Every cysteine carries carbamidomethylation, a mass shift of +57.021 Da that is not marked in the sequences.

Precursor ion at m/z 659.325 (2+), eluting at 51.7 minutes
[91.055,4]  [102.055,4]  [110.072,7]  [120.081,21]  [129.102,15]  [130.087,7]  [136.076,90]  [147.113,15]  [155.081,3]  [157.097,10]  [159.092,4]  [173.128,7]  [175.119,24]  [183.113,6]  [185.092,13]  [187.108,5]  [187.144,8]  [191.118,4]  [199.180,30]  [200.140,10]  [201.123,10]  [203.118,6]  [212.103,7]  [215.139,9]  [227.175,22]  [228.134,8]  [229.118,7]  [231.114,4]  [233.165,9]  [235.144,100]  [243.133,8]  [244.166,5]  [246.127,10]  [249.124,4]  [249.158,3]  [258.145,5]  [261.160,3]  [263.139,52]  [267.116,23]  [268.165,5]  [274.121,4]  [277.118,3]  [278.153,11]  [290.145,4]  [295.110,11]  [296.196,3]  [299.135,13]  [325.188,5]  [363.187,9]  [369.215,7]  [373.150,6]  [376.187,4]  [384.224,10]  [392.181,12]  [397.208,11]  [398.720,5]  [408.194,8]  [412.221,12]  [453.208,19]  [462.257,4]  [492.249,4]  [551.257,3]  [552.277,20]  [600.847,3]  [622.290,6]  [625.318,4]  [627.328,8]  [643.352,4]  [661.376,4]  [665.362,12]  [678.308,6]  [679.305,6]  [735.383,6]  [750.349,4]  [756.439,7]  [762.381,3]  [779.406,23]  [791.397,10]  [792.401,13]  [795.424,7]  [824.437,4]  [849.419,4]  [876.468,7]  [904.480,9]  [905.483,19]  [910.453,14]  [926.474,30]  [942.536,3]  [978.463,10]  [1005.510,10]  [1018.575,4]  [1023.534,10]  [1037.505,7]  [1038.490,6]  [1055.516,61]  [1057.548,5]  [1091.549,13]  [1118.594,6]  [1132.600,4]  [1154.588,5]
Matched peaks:
102.06 imm E
120.08 imm F
129.10 y1-H2O
130.09 y1-NH3
136.08 imm Y
147.11 y1
231.11 b2-CH4SO
258.15 y2-H2O
267.12 a2
295.11 b2
363.19 y3
376.19 int(FLD)
408.19 b3
462.26 y4
625.32 y5
627.33 prec-CH4SO(2+)
795.42 y7
910.45 y8
1023.53 y9
Best match: M(ox)FLDGLYVSEK 99%
Explained intensity: 23% | Backbone bonds with an ion: 7 of 10 | Protein match: Large ribosomal subunit protein uL6 (PSYICH_LOCUS4786, A0A9P0CHS1) | Location: 172-182 | Taxon: Psylliodes chrysocephalus | Order not fixed by the main ion series: M1-F2, G5-L6, S9-E10
Probably mixed in: SPNIILADVDMK/2 at m/z 658.35, with b2 185.09, y2 278.15, b3 299.14, b4 412.22, y4 492.25, y6 678.31, y7 791.40, y8 904.48

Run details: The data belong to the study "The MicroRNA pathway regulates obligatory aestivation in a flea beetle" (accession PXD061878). The material is from Psylliodes chrysocephalus. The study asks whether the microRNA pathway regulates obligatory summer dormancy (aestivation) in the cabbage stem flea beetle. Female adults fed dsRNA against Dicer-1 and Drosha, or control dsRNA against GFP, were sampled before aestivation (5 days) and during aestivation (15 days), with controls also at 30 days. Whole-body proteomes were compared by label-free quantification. Experimental condition: material: whole body, adult females (pool of 4). Protein digestion was performed with trypsin. Which instrument and fragmentation? Q Exactive and HCD.